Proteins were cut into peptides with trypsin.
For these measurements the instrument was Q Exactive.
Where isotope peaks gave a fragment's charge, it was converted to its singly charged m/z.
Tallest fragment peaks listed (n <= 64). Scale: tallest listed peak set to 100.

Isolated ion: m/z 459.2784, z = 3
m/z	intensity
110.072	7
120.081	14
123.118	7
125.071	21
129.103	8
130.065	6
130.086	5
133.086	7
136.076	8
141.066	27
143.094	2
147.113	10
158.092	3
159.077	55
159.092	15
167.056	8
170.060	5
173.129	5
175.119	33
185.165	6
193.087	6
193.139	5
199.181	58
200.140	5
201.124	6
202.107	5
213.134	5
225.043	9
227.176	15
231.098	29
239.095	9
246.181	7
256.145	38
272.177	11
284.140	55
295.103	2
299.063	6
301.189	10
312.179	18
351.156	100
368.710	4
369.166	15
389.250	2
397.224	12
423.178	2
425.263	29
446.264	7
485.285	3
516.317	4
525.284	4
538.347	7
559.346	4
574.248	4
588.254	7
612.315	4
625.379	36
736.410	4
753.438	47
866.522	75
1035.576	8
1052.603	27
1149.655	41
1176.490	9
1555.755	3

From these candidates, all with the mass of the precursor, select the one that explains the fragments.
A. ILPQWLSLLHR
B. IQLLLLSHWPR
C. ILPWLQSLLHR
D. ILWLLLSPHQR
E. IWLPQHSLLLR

Candidate C. In terms of matched b and y ions, the counts are 9 for A, 2 for B, 11 for C, 3 for D and 2 for E.

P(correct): 0.99
Annotation: 175.12 y1, 312.18 y2, 425.26 y3, 213.13 y3^2, 538.35 y4, 625.38 y5, 753.44 y6, 866.52 y7, 1052.60 y8, 1149.66 y9, 227.18 b2, 158.09 y1-NH3, 736.41 y6-NH3, 368.71 y6-NH3^2, 1035.58 y8-NH3, 199.18 a2, 173.13 int SL-CO, 201.12 int SL, 256.15 int PW-CO, 284.14 int PW, 397.22 int LPW, 525.28 int PWLQ, 612.32 int PWLQS, 110.07 imm. H, 159.09 imm. W